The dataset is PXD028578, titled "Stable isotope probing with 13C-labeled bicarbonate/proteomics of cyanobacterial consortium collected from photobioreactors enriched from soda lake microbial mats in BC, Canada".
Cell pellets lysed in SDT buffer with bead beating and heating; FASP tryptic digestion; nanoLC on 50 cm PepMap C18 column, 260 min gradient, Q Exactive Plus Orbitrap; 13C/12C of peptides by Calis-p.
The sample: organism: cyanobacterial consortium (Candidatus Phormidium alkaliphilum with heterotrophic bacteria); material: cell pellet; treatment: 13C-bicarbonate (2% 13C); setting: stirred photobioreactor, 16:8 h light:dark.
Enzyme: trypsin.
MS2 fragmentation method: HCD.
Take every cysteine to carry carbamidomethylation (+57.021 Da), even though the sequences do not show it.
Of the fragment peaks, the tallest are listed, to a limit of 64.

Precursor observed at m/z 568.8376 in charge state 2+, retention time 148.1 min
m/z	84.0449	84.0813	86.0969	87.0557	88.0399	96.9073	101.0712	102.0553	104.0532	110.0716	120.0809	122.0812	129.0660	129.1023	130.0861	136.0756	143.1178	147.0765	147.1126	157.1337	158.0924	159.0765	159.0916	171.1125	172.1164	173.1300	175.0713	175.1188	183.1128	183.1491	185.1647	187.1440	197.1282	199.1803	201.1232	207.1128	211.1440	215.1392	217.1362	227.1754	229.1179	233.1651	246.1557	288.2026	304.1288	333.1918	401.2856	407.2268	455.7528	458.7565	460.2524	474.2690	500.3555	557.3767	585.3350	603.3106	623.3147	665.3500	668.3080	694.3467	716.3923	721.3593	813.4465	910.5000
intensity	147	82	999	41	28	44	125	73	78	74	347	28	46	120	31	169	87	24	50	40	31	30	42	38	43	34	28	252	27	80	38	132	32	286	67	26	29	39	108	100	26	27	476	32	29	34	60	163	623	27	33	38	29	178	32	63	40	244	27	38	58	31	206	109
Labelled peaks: [(175.1188, "y_1"), (246.1557, "y_2"), (474.2690, "y_4"), (603.3106, "y_5"), (716.3923, "y_6"), (813.4465, "y_7"), (407.2268, "y_7^2"), (910.5000, "y_8"), (455.7528, "y_8^2"), (227.1754, "b_2"), (158.0924, "y_1-NH3"), (199.1803, "a_2"), (183.1491, "int(LP-CO)"), (201.1232, "int(LD-CO)"), (211.1440, "int(LP)"), (229.1179, "int(LD)"), (665.3500, "int(PPLELD)"), (84.0449, "immonium E-H2O"), (86.0969, "immonium L/I"), (88.0399, "immonium D"), (102.0553, "immonium E")]
Call: LLPPLELDAR (confidence 99%)
Modified residues: none | Calculated mass: 1135.6601 Da | Bond coverage: 7 of 9 | Order not shown by the fragments: L7-D8